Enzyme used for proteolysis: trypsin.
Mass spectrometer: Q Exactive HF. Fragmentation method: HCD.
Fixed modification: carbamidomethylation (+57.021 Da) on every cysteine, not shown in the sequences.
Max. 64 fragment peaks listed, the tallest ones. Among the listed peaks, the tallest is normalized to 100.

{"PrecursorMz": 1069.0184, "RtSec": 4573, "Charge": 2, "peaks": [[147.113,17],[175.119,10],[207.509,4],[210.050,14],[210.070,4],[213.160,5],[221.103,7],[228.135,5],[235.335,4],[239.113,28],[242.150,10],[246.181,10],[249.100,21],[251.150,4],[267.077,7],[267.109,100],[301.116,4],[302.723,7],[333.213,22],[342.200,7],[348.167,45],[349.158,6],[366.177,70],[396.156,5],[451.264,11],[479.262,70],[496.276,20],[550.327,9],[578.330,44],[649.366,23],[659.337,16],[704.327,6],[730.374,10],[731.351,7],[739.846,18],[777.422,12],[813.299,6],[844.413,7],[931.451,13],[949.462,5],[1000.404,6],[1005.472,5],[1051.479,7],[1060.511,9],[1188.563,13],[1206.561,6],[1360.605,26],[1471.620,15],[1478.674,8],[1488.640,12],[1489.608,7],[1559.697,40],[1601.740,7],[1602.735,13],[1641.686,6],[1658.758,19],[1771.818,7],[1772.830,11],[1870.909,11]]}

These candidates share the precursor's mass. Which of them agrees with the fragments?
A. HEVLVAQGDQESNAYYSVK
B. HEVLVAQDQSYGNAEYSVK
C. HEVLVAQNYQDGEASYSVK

The answer is A, HEVLVAQGDQESNAYYSVK.

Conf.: firm, 99%
Matched peaks: 147.11 [y1] | 213.16 [internal VL] | 239.11 [a2] | 246.18 [y2] | 249.10 [b2-H2O] | 267.11 [b2] | 301.12 [internal QGD] | 333.21 [y3] | 342.20 [internal EVL] | 348.17 [b3-H2O] | 366.18 [b3] | 451.26 [a4] | 479.26 [b4] | 496.28 [y4] | 578.33 [b5] | 649.37 [b6] | 659.34 [y5] | 704.33 [b13²⁺] | 730.37 [y6] | 739.85 [b14²⁺] | 777.42 [b7] | 844.41 [y7] | 931.45 [y8] | 949.46 [b9] | 1188.56 [y10] | 1206.56 [b11] | 1360.61 [y12] | 1471.62 [y13-NH3] | 1478.67 [b14] | 1488.64 [y13] | 1559.70 [y14] | 1658.76 [y15] | 1870.91 [y17]